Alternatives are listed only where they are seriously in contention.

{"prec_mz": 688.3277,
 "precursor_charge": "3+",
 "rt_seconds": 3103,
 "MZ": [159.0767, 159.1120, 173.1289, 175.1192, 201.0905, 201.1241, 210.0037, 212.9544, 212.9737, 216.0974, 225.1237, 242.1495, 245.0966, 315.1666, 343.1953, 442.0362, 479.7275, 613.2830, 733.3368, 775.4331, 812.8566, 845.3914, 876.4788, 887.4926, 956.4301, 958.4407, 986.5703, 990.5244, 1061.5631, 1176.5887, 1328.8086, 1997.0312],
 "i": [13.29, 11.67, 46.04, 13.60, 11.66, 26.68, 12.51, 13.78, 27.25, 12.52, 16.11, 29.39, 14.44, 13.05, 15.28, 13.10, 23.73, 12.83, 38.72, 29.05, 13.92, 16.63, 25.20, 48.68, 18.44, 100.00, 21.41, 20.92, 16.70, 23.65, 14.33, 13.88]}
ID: IQTVSFAGGPM(ox)PQNSPMER, 0.90
Modified residues: oxidation on M11
Elemental formula: C87H139N25O29S2
Precursor error: +0.0 ppm
Share of listed intensity explained: 33%
Precursor neutral mass: 2061.961 Da
Residues whose order the peaks leave open: I1-Q2, V4-M11, P12-Q13, N14-E18
Peak assignments:
175.1192 y1
225.1237 b2-NH3
242.1495 b2
343.1953 b3
479.7275 y8++
733.3368 y6
958.4407 y8

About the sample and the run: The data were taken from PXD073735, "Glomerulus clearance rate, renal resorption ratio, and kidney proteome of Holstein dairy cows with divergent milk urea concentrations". Sample from Bos taurus. Experimental condition: strain: German Holstein; material: kidney cortex and medulla; medium: total mixed ration, 15% crude protein. The digestion used trypsin. The instrument used was Q Exactive HF.